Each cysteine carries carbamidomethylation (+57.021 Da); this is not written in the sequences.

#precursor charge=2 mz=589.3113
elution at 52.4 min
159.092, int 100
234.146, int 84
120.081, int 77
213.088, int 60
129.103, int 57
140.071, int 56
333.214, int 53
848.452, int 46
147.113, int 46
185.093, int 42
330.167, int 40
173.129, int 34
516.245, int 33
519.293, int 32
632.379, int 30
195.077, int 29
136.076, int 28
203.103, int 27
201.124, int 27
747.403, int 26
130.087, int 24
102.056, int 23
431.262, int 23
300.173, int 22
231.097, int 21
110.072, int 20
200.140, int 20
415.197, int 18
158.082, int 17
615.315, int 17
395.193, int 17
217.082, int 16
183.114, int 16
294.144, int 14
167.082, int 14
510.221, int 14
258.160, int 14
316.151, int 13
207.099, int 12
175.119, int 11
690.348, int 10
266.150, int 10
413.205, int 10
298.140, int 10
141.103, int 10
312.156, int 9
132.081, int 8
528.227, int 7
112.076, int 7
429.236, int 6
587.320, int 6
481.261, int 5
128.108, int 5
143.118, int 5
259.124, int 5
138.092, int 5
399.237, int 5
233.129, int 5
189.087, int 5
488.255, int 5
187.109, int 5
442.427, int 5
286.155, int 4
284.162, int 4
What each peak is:
147.113 y(1)
234.146 y(2)
333.214 y(3)
519.293 y(4)
632.379 y(5)
747.403 y(6)
848.452 y(7)
231.097 b(2)
330.167 b(3)
129.103 y(1)-H2O
130.087 y(1)-NH3
213.088 b(2)-H2O
312.156 b(3)-H2O
413.205 b(4)-H2O
528.227 b(5)-H2O
102.056 a(1)
203.103 a(2)
173.129 TV-CO internal
183.114 TV-H2O internal
187.109 VS internal
189.087 TD-CO internal
201.124 TV internal
217.082 TD internal
258.160 WV-CO internal
286.155 WV internal
298.140 VTD-H2O internal
300.173 LW internal
316.151 VTD internal
399.237 LWV internal
415.197 DLW internal
429.236 VTDL internal
516.245 TDLW internal
159.092 immonium W
Candidate: ETVTDLWVSK, probability 99%
PTMs: none | Chemical formula: C53H84N12O18 | Share of listed intensity explained: 65% | Backbone bonds with an ion: 8 of 9 | Order not shown by the fragments: E1-T2

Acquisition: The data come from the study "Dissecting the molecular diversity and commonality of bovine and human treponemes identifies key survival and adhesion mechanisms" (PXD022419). Experimental condition: material: cell pellet. Cleaved with trypsin. The measurements were made on Q Exactive.